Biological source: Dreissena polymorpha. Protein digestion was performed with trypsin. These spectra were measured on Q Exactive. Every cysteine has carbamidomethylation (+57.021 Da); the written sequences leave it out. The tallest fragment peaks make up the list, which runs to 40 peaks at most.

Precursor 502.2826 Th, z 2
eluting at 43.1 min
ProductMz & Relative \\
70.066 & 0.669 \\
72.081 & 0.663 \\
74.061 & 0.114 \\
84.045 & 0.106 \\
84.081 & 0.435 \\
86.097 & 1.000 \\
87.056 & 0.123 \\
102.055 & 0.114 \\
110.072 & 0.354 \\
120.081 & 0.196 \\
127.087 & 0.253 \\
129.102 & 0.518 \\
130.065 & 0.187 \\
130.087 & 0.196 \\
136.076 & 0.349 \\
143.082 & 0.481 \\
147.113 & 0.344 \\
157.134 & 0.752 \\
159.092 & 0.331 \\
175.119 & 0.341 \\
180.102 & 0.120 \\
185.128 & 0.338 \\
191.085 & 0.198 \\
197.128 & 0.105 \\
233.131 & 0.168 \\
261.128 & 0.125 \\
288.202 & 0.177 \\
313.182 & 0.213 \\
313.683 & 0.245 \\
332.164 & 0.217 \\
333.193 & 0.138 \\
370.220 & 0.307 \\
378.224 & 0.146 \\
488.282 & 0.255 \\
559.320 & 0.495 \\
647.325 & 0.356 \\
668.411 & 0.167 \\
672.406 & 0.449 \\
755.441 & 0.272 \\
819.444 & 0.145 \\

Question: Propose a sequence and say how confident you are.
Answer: ALM(+15.99)LAGNGLK (confidence 99%)

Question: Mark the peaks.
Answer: 84.081 [immonium K-NH3], 86.097 [immonium L/I], 87.056 [immonium N], 129.102 [y(1)-H2O+], 130.087 [y(1)-NH3+], 147.113 [y(1)+], 157.134 [a(2)+], 185.128 [b(2)+], 332.164 [b(3)+], 488.282 [y(5)+], 559.320 [y(6)+], 672.406 [y(7)+], 755.441 [y(8)-CH4SO+], 819.444 [y(8)+]